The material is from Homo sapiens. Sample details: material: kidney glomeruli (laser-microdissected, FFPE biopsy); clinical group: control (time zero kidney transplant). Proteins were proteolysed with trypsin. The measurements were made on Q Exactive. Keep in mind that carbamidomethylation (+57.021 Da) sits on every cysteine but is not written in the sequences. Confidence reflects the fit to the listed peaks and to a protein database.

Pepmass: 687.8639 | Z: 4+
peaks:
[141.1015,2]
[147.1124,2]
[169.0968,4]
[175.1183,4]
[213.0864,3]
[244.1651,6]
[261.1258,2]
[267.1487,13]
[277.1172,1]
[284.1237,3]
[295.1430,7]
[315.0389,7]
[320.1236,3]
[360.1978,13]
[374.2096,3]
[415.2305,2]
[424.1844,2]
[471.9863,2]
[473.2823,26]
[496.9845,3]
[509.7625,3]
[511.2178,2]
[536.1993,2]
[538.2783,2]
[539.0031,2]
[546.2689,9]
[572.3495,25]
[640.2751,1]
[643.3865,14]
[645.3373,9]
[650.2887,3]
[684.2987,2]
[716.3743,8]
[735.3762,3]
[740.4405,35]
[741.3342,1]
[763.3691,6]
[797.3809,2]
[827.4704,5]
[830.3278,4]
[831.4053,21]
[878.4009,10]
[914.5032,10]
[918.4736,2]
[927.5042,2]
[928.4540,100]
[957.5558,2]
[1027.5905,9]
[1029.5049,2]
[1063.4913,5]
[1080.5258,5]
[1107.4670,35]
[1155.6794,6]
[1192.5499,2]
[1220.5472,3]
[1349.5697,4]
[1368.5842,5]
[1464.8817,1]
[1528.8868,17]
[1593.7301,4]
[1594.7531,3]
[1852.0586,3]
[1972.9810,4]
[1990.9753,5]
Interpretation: YNRDTLDNDIM[Oxidation]LIKLSSPAVINAR (near certain, 99%)
Elemental formula: C118H198N34O39S
Calculated monoisotopic mass: 2747.4276 Da
Bond coverage: 16 of 23
Precursor neutral mass: 2747.426 Da
Annotation: 141.1015 = int. PA-CO, 169.0968 = int. PA, 175.1183 = y1, 261.1258 = int. IM[Oxidation], 360.1978 = y3, 374.2096 = int. IM[Oxidation]L, 473.2823 = y4, 572.3495 = y5, 643.3865 = y6, 650.2887 = b5, 684.2987 = b11(2+), 735.3762 = a6, 740.4405 = y7, 763.3691 = b6, 797.3809 = b13(2+), 827.4704 = y8, 878.4009 = b7, 914.5032 = y9, 927.5042 = y17-NH3(2+), 1027.5905 = y10, 1080.5258 = b19-NH3(2+), 1107.4670 = b9, 1155.6794 = y11, 1192.5499 = a10, 1220.5472 = b10, 1349.5697 = b11-H2O, 1464.8817 = y14-CH4SO, 1528.8868 = y14, 1990.9753 = b17-H2O